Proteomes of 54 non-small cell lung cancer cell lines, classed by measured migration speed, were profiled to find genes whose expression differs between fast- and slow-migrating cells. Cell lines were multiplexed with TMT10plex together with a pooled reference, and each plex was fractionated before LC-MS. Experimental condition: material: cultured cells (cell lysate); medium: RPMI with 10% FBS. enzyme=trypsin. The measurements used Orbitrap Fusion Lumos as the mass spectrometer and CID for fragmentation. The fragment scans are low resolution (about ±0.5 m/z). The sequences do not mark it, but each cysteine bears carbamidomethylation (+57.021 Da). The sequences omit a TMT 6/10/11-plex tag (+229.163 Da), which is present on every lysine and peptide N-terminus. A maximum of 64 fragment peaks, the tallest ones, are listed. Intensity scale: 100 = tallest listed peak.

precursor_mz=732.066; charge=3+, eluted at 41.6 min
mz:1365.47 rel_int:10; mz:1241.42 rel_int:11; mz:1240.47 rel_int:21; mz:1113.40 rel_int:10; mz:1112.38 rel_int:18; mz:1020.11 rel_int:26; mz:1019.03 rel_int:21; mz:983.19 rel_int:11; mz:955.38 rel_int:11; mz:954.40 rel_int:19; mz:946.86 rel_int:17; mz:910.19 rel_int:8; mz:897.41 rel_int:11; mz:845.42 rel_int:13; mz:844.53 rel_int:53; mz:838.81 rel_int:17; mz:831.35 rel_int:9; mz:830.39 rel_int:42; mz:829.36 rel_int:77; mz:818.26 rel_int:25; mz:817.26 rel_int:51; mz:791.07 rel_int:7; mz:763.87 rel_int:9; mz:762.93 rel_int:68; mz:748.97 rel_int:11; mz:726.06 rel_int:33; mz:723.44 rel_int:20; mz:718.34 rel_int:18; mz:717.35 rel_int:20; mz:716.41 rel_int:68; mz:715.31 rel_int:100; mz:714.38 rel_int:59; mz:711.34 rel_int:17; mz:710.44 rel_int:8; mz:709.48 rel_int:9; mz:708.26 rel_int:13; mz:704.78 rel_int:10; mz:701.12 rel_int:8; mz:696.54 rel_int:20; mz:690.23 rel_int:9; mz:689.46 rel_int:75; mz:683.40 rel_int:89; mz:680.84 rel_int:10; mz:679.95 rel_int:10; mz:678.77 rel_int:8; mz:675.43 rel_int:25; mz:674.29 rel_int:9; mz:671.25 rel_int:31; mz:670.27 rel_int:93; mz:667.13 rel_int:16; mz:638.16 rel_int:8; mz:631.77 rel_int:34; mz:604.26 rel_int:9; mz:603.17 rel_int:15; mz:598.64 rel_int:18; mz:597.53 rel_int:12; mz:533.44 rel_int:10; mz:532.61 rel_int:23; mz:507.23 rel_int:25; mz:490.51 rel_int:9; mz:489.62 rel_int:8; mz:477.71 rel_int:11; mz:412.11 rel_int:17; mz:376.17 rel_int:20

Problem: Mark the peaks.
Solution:
376.17,y1
507.23,y2
670.27,y3
817.26,y4
954.40,y5
477.71,y5++
1365.47,y9
683.40,y9++
603.17,b3
829.36,b5
1112.38,b8
1240.47,b9
689.46,b10++
762.93,b11++
844.53,b12++
910.19,b13++
674.29,y9-H2O++
726.06,p-H2O+++
671.25,y3 iso1
818.26,y4 iso1
830.39,b5 iso1
955.38,y5 iso1
1113.40,b8 iso1
1241.42,b9 iso1

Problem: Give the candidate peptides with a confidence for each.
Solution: MELIIPGEQHFYMK (0.99)

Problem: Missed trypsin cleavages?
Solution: Zero.

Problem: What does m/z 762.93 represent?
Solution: The ion b11++ accounts for m/z 762.93: the first 11 residues (MELIIPGEQHF), charge 2+.